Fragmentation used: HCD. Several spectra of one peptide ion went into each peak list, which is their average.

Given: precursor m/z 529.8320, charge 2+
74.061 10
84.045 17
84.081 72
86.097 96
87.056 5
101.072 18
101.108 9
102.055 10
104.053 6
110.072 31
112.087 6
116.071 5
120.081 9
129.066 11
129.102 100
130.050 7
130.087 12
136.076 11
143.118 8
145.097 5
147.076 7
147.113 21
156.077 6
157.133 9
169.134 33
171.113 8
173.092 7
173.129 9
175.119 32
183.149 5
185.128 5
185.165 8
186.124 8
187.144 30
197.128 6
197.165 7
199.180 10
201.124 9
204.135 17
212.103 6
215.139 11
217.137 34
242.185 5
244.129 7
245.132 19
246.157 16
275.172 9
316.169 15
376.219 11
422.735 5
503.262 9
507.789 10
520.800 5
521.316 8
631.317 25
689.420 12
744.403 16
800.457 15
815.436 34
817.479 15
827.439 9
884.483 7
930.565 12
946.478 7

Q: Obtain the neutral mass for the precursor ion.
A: The m/z less the proton mass (1.00728), all multiplied by 2, is 1057.649 Da.

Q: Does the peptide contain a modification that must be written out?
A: None to report.

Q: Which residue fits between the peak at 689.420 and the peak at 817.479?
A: Between the peaks lies a gap of 128.059, matching glutamine (Q), for which the residue mass is 128.059.

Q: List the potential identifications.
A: KLQSLLTAGK, probability 99%

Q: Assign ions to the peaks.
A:
m/z 74.061: imm. T
m/z 84.045: imm. Q-17
m/z 84.081: imm. K-17
m/z 86.097: imm. L/I
m/z 101.072: imm. Q
m/z 101.108: a1
m/z 129.102: y1-18
m/z 130.087: y1-17
m/z 147.113: y1
m/z 186.124: y2-18
m/z 204.135: y2
m/z 242.185: b2
m/z 275.172: y3
m/z 376.219: y4
m/z 521.316: prec-17(2+)
m/z 689.420: y7
m/z 800.457: y8-17
m/z 817.479: y8
m/z 930.565: y9

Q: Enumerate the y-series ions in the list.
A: y1, y2, y3, y4, y7, y8 and y9.

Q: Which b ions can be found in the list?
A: b2.

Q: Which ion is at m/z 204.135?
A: The signal at m/z 204.135 is annotated y2: the last 2 residues (GK), charge 1+.